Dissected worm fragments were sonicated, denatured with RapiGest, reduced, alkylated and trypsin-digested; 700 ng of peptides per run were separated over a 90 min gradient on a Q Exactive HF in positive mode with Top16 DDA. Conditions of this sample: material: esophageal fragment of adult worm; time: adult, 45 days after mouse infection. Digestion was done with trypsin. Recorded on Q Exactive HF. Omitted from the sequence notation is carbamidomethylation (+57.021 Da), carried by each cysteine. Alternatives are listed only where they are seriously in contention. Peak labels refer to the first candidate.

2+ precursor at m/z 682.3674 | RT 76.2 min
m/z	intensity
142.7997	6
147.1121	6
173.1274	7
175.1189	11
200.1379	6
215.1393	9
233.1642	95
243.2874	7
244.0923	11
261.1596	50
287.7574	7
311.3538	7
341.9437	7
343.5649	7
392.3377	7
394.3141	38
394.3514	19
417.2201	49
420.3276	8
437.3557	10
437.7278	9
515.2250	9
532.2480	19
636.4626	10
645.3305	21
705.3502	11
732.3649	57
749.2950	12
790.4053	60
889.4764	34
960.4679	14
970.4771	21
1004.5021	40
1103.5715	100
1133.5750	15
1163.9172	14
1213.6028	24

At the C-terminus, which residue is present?
Lysine, written K.

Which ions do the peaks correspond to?
147.11 y1
790.41 y6
889.48 y7
1004.50 y8
1103.57 y9
261.16 b2
233.16 a2
215.14 LT internal
244.09 NE internal
515.23 DVWN internal

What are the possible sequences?
1. FIVDVWNELTK	almost certain, 98%
Likely also present: KLEQDINELEVSLDGANR [z=3] - y1 175.12, y4 417.22, y5 532.25, y6 645.33, y7 732.36, y9 960.47, b8 970.48